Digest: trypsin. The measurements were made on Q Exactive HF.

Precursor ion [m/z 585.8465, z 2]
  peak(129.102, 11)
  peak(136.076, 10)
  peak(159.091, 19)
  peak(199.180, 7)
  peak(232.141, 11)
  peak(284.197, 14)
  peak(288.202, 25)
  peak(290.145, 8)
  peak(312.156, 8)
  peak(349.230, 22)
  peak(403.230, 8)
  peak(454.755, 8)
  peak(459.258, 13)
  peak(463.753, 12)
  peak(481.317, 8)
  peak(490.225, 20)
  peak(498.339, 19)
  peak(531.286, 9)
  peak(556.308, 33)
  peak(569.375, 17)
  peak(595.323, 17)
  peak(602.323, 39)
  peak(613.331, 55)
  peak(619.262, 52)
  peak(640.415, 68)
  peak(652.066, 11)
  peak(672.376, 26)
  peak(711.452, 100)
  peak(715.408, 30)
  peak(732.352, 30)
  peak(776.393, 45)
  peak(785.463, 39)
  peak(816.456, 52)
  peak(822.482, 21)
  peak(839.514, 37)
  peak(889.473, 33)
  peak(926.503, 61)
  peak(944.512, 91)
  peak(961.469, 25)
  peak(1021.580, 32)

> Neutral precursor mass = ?
By the relation M = (m/z − 1.00728) × 2, M is 1169.678 Da.

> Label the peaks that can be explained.
  199.180 a2
  288.202 y2
  403.230 y3
  463.753 y8-H2O 2+
  531.286 y4
  602.323 y5
  715.408 y6
  816.456 y7
  926.503 y8-H2O
  944.512 y8

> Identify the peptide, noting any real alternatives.
LIQTLAQDLR 99%

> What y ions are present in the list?
y2, y3, y4, y5, y6, y7 and y8.

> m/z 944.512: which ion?
The ion at m/z 944.512 is y8, corresponding to the last 8 residues (QTLAQDLR), charge 1+.